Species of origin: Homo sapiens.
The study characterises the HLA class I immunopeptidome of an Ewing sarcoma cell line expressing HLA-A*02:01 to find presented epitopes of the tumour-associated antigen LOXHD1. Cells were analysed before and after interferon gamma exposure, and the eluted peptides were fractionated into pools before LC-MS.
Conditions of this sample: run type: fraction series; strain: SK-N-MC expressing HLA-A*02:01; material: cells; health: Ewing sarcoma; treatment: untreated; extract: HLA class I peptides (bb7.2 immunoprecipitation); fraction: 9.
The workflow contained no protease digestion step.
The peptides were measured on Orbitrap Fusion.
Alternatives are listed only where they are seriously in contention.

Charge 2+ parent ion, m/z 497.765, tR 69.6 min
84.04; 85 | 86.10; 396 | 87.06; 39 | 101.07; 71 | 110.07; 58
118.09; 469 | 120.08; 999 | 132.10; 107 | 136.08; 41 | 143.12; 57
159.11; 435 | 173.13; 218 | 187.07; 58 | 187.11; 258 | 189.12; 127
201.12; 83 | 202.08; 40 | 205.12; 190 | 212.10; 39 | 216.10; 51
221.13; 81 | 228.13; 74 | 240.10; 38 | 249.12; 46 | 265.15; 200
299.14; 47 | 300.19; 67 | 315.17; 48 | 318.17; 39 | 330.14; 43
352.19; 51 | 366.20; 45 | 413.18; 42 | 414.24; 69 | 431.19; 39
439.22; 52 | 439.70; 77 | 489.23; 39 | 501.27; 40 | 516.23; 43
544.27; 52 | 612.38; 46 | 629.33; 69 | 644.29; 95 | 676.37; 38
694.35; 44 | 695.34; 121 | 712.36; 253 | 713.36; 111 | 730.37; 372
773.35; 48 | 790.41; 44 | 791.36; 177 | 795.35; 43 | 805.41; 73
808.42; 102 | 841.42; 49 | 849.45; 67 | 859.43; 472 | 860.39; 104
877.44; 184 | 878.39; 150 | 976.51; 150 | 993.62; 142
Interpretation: SVINSQTFV (prob. 99%)
PTMs: none; Elemental formula: C44H71N11O15; Monoisotopic mass: 993.5131 Da; Matched intensity: 66%; Protein match: Solute carrier family 41 member 3 (SLC41A3, Q96GZ6); Protein positions: 400-408; Measured neutral mass: 993.515 Da
Identified fragments:
y1	118.09
y2	265.15
y3	366.20
y6	695.34
y7	808.42
b2	187.11
b3	300.19
b4	414.24
b5	501.27
b6	629.33
b7	730.37
b8	877.44
y7-H2O	790.41
b7-H2O	712.36
b8-H2O	859.43
a2	159.11
a8	849.45
internal-NS	202.08
internal-SQ	216.10
internal-TF-CO	221.13
internal-IN	228.13
internal-TF	249.12
internal-INS	315.17
internal-NSQ	330.14
internal-NSQT	431.19
imm(Q-NH3)	84.04
imm(L/I)	86.10
imm(N)	87.06
imm(Q)	101.07
imm(F)	120.08